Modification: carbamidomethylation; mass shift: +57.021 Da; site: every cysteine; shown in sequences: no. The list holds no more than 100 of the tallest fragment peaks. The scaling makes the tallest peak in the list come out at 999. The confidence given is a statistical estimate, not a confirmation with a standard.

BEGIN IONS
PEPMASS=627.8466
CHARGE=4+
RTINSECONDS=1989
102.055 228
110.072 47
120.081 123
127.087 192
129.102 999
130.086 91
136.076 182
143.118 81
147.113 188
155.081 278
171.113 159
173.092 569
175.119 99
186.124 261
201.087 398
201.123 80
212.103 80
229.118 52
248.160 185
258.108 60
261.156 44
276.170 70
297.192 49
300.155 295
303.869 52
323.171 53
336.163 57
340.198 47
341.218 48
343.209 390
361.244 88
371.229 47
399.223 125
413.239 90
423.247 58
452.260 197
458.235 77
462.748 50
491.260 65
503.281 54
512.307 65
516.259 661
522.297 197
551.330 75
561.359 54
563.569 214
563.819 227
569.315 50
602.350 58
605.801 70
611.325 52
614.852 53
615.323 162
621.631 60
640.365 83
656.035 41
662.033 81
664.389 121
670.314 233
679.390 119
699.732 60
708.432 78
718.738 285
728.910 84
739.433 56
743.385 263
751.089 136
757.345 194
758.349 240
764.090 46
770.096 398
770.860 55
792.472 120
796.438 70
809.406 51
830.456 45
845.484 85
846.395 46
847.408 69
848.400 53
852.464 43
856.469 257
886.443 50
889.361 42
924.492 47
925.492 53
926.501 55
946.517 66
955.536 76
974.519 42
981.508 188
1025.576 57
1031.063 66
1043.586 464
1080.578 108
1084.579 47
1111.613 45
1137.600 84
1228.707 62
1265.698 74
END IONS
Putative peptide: AEGPGLNRTGVEVGKPTHFTVLTK
Confidence: confident, 99%
Elemental formula: C111H182N32O34; Calculated monoisotopic mass: 2507.3496 Da; Cleavages seen: 15 of 23; Species: Homo sapiens; Measured neutral mass: 2507.357 Da
Fragment matches:
102.055,imm(E)
110.072,imm(H)
120.081,imm(F)
129.102,y1-H2O
130.086,y1-NH3
147.113,y1
173.092,a2
201.087,b2
212.103,internal GPG
248.160,y2
258.108,b3
336.163,internal PTH
361.244,y3
423.247,y7(2+)
522.297,y9(2+)
561.359,y5
563.569,y21(4+)
563.819,y21(4+) isotope
614.852,y11(2+)
662.033,y18(3+)
664.389,y12(2+)
699.732,y19(3+)
708.432,y6
718.738,y20(3+)
728.910,y13(2+)
751.089,y21(3+)
770.096,y22(3+)
845.484,y7
1025.576,y9-H2O
1043.586,y9
1228.707,y11

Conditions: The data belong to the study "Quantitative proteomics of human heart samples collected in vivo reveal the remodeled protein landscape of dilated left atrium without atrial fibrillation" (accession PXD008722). Sample source (organism): Homo sapiens. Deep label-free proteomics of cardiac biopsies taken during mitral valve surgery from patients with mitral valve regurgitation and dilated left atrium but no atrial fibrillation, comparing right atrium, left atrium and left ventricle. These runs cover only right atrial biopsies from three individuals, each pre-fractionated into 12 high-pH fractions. Experimental condition: material: right atrium biopsy; clinical group: mitral valve regurgitation; fraction: 2. Proteolytic enzyme: trypsin. Instrument and fragmentation method: Q Exactive, HCD.